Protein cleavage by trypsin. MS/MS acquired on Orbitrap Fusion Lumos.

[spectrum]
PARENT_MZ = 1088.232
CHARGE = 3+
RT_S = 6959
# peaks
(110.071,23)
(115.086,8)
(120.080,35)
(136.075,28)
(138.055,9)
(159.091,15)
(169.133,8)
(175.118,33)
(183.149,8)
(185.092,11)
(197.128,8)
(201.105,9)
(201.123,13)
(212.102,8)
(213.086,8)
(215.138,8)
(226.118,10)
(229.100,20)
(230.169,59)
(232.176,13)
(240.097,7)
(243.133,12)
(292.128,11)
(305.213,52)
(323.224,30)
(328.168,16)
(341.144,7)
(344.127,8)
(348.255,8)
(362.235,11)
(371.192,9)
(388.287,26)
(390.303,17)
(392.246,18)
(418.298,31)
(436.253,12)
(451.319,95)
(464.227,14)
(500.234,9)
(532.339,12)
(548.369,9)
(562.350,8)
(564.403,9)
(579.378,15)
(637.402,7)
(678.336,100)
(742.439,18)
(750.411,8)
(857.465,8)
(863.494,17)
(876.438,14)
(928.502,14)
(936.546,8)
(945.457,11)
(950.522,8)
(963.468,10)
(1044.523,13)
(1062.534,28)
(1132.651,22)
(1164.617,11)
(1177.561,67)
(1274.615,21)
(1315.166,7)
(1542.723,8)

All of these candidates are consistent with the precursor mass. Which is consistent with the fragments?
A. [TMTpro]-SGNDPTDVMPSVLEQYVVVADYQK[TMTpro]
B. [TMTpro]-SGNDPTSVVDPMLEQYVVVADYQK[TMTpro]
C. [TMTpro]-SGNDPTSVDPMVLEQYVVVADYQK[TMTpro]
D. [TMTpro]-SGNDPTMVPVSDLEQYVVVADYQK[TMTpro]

Candidate C. In terms of matched b and y ions, the counts are 8 for A, 10 for B, 12 for C and 8 for D.

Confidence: confident
Peak annotations:
136.08 immonium Y
185.09 int. DP-CO
201.11 int. PM-CO
213.09 int. DP
215.14 int. LE-CO
229.10 int. PM
243.13 int. LE
292.13 int. QY
305.21 whole tag
328.17 int. PMV
344.13 int. DPM
371.19 int. LEQ
392.25 b1
451.32 y1
500.23 int. PTSVD
562.35 y2-NH3
579.38 y2
678.34 b4
742.44 y3
750.41 y10-NH3++
857.47 y4
876.44 b6
928.50 y5
945.46 b7-H2O
963.47 b7
1044.52 b8-H2O
1062.53 b8
1177.56 b9
1274.62 b10